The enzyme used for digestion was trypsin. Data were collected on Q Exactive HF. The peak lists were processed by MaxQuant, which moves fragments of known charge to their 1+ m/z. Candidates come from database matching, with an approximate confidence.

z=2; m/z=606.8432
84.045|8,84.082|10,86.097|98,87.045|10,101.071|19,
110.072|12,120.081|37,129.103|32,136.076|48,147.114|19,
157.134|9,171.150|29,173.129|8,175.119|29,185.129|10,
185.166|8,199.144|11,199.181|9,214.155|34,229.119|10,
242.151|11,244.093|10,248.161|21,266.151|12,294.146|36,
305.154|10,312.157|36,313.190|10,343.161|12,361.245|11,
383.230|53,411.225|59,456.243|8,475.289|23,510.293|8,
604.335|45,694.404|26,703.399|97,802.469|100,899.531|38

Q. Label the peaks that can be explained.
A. y1 (147.114) | y2 (248.161) | y3 (361.245) | y4 (475.289) | y5 (604.335) | y6 (703.399) | y7 (802.469) | b3 (312.157) | b4 (411.225) | b5 (510.293) | y1-H2O (129.103) | b3-H2O (294.146) | a1 (84.045) | a4 (383.230) | int VV-CO (171.150) | int VV (199.144) | int VE (229.119) | int EN (244.093) | int VEN (343.161) | immonium K-NH3 (84.082) | immonium L/I (86.097) | immonium Q (101.071)

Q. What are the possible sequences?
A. [-17.0265]-QTVVVVENLTK
ID confidence: secure, 99%
Runners-up: nothing close

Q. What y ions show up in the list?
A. y1, y2, y3, y4, y5, y6 and y7.

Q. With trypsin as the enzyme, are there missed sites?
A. No site was missed.

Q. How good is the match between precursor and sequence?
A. m/z calculated: 606.8454. Resulting error: -3.5 ppm.